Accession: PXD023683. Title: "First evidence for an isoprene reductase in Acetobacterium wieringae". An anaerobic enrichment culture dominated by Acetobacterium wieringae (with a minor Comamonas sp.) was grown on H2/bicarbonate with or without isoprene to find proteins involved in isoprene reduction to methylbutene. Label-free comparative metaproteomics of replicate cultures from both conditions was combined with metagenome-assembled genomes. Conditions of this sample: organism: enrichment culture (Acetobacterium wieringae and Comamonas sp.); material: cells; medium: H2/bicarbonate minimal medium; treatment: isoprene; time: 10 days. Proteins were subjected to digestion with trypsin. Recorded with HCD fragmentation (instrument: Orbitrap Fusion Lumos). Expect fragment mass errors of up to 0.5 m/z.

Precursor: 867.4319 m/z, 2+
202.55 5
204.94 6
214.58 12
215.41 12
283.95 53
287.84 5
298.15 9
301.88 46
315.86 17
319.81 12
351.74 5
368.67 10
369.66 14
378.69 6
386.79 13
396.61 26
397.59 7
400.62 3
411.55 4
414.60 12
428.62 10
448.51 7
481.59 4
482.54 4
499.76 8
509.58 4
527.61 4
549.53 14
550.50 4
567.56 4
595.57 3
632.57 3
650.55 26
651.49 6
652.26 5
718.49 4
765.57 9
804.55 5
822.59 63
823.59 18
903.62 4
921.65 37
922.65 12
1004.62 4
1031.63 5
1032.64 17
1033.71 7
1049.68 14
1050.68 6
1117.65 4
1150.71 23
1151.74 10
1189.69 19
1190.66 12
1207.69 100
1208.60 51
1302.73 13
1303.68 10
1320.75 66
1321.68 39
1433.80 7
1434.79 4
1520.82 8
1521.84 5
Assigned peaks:
m/z 1207.69: y12
m/z 1320.75: y13
m/z 822.59: y8
m/z 1208.60: y12 M+1
m/z 1321.68: y13 M+1
m/z 921.65: y9
m/z 650.55: y6
m/z 1150.71: y11
m/z 1189.69: y12-H2O
m/z 823.59: y8 M+1
m/z 1032.64: y10-NH3
m/z 549.53: y5
m/z 1049.68: y10
m/z 1302.73: y13-H2O
m/z 922.65: y9 M+1
m/z 1190.66: y12-H2O M+1
m/z 414.60: b4
m/z 1151.74: y11 M+1
m/z 1303.68: y13-H2O M+1
m/z 765.57: y7
m/z 1520.82: y15
m/z 448.51: y4
m/z 1433.80: y14
m/z 1033.71: y10-NH3 M+1
m/z 651.49: y6 M+1
m/z 1050.68: y10 M+1
m/z 1521.84: y15 M+1
m/z 804.55: y8-H2O
m/z 1031.63: y10-H2O
m/z 527.61: b5
m/z 509.58: b5-H2O
m/z 1434.79: y14 M+1
m/z 903.62: y9-H2O
m/z 550.50: y5 M+1
m/z 567.56: b6-NH3
m/z 595.57: y12-H2O++
m/z 632.57: y6-H2O
First choice: VNSILGTQVGDTTEDGK (99%)
Modified residues: none
Theoretical neutral mass: 1732.8479 Da
Precursor error: +0.8 ppm
Intensity explained: 68%
Bond coverage: 12 of 16
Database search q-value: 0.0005
Observed mass: 1732.849 Da
Residues the ladder does not order: V1-N2, E14-K17